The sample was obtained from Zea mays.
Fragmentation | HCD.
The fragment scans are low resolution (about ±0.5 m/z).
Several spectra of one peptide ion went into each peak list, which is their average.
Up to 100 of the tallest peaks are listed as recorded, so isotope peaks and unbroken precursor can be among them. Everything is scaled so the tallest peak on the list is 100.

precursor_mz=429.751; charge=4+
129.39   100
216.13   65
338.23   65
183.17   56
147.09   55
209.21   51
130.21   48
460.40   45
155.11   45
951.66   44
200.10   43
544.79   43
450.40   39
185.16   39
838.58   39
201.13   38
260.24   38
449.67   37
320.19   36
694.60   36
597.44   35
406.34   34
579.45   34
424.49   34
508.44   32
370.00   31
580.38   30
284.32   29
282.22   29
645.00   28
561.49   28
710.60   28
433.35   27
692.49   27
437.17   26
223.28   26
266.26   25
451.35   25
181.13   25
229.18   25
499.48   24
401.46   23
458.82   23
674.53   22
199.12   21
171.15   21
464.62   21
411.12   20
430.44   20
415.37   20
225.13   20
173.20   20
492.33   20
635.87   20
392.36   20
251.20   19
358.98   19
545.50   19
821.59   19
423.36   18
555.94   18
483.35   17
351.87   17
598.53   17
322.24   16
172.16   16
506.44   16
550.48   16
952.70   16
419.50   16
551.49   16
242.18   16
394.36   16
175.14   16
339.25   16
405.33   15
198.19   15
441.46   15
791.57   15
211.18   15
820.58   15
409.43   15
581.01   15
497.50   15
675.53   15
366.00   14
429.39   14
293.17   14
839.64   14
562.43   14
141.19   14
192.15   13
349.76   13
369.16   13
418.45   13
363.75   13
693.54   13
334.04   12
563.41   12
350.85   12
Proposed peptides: {"TNIVEAHIQLHSLLK": "99%"}
Chemical formula: C77H130N22O22
Matched intensity: 23%
Order taken from the database: T1-N2, E5-A6, S12-L13
Matched peaks:
147.09 y(1)
198.19 b(2)-18
199.12 b(2)-17
216.13 b(2)
260.24 y(2)
460.40 y(4)
544.79 y(9)(2+)
597.44 y(5)
598.53 y(5) iso1
645.00 y(11)(2+)
692.49 y(6)-18
693.54 y(6)-18 iso1
694.60 y(12)(2+)
710.60 y(6)
838.58 y(7)
839.64 y(7) iso1
951.66 y(8)
952.70 y(8) iso1